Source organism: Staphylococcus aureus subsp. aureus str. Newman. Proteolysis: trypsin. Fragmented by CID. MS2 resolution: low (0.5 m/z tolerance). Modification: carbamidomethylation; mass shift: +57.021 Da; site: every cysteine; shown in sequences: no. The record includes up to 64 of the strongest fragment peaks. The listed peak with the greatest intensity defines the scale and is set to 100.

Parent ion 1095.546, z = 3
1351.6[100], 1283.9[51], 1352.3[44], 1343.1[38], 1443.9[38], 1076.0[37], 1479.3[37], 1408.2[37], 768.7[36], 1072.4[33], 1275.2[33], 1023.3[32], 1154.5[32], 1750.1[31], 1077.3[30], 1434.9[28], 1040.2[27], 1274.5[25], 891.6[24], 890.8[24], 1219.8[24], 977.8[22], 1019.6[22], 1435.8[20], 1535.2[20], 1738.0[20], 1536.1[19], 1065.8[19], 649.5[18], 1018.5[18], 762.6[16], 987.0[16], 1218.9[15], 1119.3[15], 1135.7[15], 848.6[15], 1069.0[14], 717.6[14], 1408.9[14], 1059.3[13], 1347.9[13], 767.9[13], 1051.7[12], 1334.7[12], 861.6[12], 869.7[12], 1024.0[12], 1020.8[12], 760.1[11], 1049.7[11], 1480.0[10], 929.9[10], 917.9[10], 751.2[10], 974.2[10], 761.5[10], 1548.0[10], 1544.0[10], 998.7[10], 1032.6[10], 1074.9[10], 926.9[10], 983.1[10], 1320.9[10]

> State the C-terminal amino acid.
Arginine, i.e. R.

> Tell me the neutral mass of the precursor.
3283.616 Da [(m/z − 1.00728) × 3].

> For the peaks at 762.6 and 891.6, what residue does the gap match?
Measured gap 129.0 versus residue mass 129.0: a match to glutamate (E).

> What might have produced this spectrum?
AQQAAIK(+8.01)EEASANNLSDTSQEAQEIQEAK(+8.01)R(+10.01)
ID confidence: 99%
Alternative assignments: none

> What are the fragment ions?
649.5 -> y5; 762.6 -> y6; 891.6 -> y7; 1019.6 -> y8; 1219.8 -> y10; 1347.9 -> y11; 768.7 -> y13²⁺; 1738.0 -> y15; 869.7 -> y15²⁺; 983.1 -> y17²⁺; 1040.2 -> y18²⁺; 1076.0 -> y19²⁺; 1119.3 -> y20²⁺; 1154.5 -> y21²⁺; 1283.9 -> y23²⁺; 1351.6 -> y24²⁺; 1408.2 -> y25²⁺; 1443.9 -> y26²⁺; 1479.3 -> y27²⁺; 987.0 -> y27³⁺; 848.6 -> b8; 977.8 -> b9; 1135.7 -> b11; 1320.9 -> b13; 1548.0 -> b15; 1750.1 -> b17; 974.2 -> y17-H2O²⁺; 1434.9 -> y12 or b14; 1020.8 -> y8 13C

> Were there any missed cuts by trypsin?
There are none.

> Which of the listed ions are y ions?
y5, y6, y7, y8, y10, y11, y13, y15, y17, y18, y19, y20, y21, y23, y24, y25, y26 and y27.

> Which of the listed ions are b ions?
b8, b9, b11, b13, b15 and b17.